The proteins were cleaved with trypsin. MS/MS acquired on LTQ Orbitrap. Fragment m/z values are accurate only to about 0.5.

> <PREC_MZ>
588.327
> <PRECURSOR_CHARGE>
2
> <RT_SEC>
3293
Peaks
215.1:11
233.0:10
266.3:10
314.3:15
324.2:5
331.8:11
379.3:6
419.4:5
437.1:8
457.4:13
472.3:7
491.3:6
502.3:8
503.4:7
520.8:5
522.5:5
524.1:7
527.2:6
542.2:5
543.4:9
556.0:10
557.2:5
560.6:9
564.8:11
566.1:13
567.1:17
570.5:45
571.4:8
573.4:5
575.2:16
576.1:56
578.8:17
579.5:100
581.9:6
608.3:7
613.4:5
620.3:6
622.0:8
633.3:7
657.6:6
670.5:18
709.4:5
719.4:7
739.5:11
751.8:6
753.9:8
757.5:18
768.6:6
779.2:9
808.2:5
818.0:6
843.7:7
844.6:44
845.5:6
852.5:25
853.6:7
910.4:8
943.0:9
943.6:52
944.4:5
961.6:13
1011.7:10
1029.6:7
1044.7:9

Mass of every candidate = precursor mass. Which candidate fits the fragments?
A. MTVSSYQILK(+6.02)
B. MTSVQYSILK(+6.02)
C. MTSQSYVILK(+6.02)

MTVSSYQILK(+6.02), choice A. Counting the matched b and y ions gives 13 for A, 10 for B and 8 for C.

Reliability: very strong
Matched peaks:
| m/z | ion |
|---|---|
| 215.1 | b2-H2O |
| 233.0 | b2 |
| 266.3 | y2 |
| 314.3 | b3-H2O |
| 379.3 | y3 |
| 419.4 | b4 |
| 579.5 | precursor-H2O^2 |
| 670.5 | y5 |
| 739.5 | y6-H2O |
| 757.5 | y6 |
| 844.6 | y7 |
| 845.5 | y7 13C |
| 910.4 | b8 |
| 943.6 | y8 |
| 1044.7 | y9 |